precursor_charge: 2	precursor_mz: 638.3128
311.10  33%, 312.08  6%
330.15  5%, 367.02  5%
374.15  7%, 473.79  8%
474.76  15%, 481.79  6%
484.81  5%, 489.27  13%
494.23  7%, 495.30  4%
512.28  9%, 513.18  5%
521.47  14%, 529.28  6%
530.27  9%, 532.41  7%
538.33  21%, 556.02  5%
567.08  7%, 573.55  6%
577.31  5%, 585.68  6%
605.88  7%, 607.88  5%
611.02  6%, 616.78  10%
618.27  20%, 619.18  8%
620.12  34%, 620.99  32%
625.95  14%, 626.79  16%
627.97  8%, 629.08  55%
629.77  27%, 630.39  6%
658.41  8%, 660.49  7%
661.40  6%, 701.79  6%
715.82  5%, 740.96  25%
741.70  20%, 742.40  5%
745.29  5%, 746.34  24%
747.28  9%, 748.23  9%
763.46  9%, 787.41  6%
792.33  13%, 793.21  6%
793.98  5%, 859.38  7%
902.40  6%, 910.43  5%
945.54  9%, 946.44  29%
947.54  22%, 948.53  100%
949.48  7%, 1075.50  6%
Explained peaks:
y3 +AQR: 374.15
y4 +N[Deamidated]: 489.27
y5 +E: 618.27
y6 +Q: 746.34
y7 +L: 859.38
y8 +S: 946.44
y8^2+: 473.79
y9 +E: 1075.50
y9^2+: 538.33
b3 +SLE: 330.15
b5 +SL: 530.27
b6 +Q: 658.41
b7 +E: 787.41
b8 +N[Deamidated]: 902.40
b5-H2O: 512.28
prec-H2O^2+: 629.08
y5 isotope: 619.18
y6 isotope: 747.28
y8 isotope: 947.54
Best hit: SLESLQEN[Deamidated]AQR (0.98)
Calculated mass: 1274.6103 Da; Precursor mass error: +0.6 ppm; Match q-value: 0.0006; Protein match: 60S ribosomal protein L13 (CHLRE_14g630100v5, A8IUV7); Measured neutral mass: 1274.611 Da; Order not shown by the fragments: S1-L2, A9-R11

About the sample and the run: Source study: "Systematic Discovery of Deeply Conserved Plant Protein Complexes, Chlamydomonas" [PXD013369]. The sample was prepared from Chlamydomonas reinhardtii. Recorded for this sample: run type: fraction series; strain: UTEX 2337 (cell wall-less); material: whole cells; extract: nuclear extract (CelLytic PN kit); method: size exclusion fractionation (BioSep-SEC-s4000), Orbitrap Fusion; fraction: 14. The digesting enzyme was trypsin. Fragments were measured at unit resolution, so match them within 0.5 m/z.